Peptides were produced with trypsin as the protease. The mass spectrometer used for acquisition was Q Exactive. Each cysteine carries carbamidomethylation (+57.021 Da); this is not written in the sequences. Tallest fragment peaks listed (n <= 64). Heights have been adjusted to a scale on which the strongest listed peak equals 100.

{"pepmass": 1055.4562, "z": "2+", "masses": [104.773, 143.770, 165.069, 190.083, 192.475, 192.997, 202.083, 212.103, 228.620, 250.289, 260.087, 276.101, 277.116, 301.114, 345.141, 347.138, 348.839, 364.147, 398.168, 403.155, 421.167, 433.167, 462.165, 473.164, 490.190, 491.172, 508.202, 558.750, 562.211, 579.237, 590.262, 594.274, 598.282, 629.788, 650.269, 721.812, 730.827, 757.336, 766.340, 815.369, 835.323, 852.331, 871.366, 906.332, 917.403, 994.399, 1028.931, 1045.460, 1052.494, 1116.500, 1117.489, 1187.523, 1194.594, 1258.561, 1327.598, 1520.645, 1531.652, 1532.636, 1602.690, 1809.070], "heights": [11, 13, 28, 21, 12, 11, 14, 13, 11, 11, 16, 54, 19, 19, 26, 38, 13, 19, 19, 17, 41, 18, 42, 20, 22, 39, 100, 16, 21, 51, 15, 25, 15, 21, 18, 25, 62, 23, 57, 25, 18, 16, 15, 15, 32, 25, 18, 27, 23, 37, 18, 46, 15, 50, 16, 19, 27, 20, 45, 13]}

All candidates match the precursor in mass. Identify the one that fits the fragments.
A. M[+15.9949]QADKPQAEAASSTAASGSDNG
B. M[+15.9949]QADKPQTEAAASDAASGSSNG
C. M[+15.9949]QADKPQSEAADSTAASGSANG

Choice B, M[+15.9949]QADKPQTEAAASDAASGSSNG. Count the b and y ions that match: 7 for A, 26 for B and 7 for C.

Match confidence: 0.99
Fragment annotation: 190.083 y2+ +NG | 277.116 y3+ +S | 364.147 y4+ +S | 421.167 y5+ +G | 508.202 y6+ +S | 579.237 y7+ +A | 650.269 y8+ +A | 852.331 y10+ +SD | 994.399 y12+ +AA | 1520.645 y17+ | 276.101 b2+ +M[+15.9949]Q | 347.138 b3+ +A | 462.165 b4+ +D | 590.262 b5+ +K | 815.369 b7+ +PQ | 1045.460 b9+ +TE | 1116.500 b10+ +A | 1187.523 b11+ +A | 594.274 b11++ | 1258.561 b12+ +A | 629.788 b12++ | 730.827 b14++ +SD | 1531.652 b15+ +A | 766.340 b15++ | 1602.690 b16+ +A | 917.403 b19++ +SGS | 260.087 y3-NH3+ | 403.155 y5-H2O+ | 490.190 y6-H2O+ | 491.172 y6-NH3+ | 562.211 y7-NH3+ | 835.323 y10-NH3+ | 906.332 y11-NH3+ | 212.103 b2-CH4SO+ | 398.168 b4-CH4SO+ | 1052.494 b10-CH4SO+ | 1327.598 b13-H2O+ | 721.812 b14-H2O++ | 757.336 b15-H2O++ | 202.083 internal SN | 345.141 internal AASD | 598.282 internal PQTEAA